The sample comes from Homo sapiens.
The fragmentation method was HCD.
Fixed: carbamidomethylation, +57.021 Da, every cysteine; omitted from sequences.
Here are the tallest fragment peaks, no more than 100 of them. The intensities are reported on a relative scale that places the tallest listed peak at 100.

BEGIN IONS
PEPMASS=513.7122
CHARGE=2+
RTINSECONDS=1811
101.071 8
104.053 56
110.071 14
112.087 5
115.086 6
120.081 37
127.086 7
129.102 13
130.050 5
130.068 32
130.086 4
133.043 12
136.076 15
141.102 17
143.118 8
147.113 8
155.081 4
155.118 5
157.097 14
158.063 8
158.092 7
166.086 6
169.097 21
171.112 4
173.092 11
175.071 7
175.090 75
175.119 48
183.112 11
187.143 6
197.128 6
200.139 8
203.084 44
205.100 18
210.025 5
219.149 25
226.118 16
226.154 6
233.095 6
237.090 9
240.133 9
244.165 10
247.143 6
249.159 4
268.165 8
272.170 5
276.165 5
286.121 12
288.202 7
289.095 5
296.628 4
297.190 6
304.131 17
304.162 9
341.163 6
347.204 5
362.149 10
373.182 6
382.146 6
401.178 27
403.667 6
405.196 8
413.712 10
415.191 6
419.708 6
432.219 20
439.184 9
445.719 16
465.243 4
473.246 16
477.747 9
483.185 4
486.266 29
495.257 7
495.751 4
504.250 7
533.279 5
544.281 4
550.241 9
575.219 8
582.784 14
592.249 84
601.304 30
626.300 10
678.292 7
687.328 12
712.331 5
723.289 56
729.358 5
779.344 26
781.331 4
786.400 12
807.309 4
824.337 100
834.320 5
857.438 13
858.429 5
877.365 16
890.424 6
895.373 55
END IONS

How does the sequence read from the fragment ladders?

The uncharged mass of the precursor at m/z 513.7122 (2+) is 1025.410 Da.

y-ion series, C-terminus onward, starting at 19.018 (water plus a proton):
y1 175.119: +156.101 = R
y2 304.162: +129.043 = E
y3 432.219: +128.057 = Q
y4 592.249: +160.030 = C(+57.02)
y5 723.289: +131.040 = M
y6 824.337: +101.048 = T
y7 895.373: +71.036 = A
Last y ion to whole peptide (MH+): 131.04 = M

Reading from the N-terminal end, the b series starts at a proton (1.007):
b2 203.084: +202.077 = a gap consistent with A + M, or D + S, or T + T
b3 304.131: +101.047 = T

Peptide: MATMCQER | calculated mass: 1025.409 Da.

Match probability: 0.99
Peak identities: Imm-Q at 101.071; Imm-M at 104.053; Imm-R-17 at 112.087; Imm-C(cam) at 133.043; internal-AT-18 at 155.081; y1-17 at 158.092; internal-AT at 173.092; a2 at 175.090; y1 at 175.119; b2 at 203.084; internal-TM-28 at 205.100; internal-TM at 233.095; b3-18 at 286.121; internal-CQ at 289.095; y4^2 at 296.628; b3 at 304.131; y2 at 304.162; y5^2 at 362.149; y6-18^2 at 403.667; y3-17 at 415.191; y3 at 432.219; y7-18^2 at 439.184; y4-17 at 575.219; y4 at 592.249; y5 at 723.289; y6-17 at 807.309; y6 at 824.337; y7-18 at 877.365; y7 at 895.373